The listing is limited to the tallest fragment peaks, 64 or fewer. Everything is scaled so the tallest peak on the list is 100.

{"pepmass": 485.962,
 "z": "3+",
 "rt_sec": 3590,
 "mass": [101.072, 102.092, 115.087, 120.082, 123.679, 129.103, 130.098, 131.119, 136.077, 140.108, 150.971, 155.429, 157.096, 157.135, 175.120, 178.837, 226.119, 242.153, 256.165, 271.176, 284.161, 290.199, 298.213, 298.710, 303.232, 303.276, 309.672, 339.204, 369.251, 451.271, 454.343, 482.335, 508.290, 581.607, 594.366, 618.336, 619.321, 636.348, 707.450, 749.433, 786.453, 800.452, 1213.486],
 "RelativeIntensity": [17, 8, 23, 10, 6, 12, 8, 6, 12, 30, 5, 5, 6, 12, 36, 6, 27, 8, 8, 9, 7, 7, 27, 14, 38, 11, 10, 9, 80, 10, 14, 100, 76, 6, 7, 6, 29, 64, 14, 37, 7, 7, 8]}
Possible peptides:
#1 IK(prop)AIPQLQGYLR | 80%
#2 anything else | 20%
Labelled peaks:
482.335  b4
369.251  b3
508.290  y4
636.348  y5
749.433  y6
175.120  y1
619.321  y5-NH3
226.119  int(PQ)
298.213  b2
101.072  imm(Q)
707.450  b6
454.343  a4
136.077  imm(Y)
451.271  y3
339.204  int(IPQ)
271.176  y2-NH3
256.165  int(K(prop)A)
290.199  b5^2

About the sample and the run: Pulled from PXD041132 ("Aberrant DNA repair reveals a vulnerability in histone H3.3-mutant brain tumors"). organism=Homo sapiens. Total extracts run on SDS-PAGE; histone and SNAP-H3.3 bands excised, propionylated, trypsin digested, C8 StageTip cleaned; C18 nanoLC 50-min gradient, Q Exactive HF DDA top10. Experimental condition: strain: U2OS; material: cells (histone gel bands from total extract). Protein digestion was performed with trypsin. Fragmentation was carried out by HCD, with Q Exactive HF as the instrument.